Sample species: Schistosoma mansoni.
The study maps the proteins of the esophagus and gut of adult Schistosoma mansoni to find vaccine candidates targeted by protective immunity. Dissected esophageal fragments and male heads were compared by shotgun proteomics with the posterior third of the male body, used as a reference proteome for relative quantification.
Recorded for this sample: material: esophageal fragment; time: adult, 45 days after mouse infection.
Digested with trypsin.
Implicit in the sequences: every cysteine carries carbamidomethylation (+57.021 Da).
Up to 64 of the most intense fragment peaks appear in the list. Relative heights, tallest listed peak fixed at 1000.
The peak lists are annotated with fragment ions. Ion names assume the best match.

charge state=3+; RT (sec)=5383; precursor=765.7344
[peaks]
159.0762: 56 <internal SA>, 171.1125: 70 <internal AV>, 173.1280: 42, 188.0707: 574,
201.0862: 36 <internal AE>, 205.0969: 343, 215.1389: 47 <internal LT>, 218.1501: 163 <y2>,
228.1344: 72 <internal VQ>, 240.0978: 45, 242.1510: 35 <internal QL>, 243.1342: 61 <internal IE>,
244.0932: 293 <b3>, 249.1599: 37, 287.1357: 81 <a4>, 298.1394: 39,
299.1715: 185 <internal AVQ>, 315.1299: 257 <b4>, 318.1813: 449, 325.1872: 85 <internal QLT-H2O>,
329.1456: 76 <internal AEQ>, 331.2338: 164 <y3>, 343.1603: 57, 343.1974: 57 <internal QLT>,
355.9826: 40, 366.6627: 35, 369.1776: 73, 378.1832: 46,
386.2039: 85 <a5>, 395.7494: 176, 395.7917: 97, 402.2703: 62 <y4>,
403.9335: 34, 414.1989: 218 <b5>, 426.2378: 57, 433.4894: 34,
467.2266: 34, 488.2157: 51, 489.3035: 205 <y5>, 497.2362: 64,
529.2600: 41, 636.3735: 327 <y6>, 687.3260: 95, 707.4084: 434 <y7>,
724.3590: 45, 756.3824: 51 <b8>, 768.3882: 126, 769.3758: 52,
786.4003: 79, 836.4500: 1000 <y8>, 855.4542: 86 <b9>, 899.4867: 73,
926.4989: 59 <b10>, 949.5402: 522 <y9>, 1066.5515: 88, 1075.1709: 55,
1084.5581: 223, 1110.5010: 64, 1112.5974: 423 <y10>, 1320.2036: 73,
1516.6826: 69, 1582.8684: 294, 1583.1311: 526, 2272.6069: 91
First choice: GADAVQLTVAEQYIEAFSALAK
Probability correct: 0.99
Molecular formula: C103H163N25O34
Error: +0.8 ppm
Matched intensity: 55%
Bond coverage: 15 of 21
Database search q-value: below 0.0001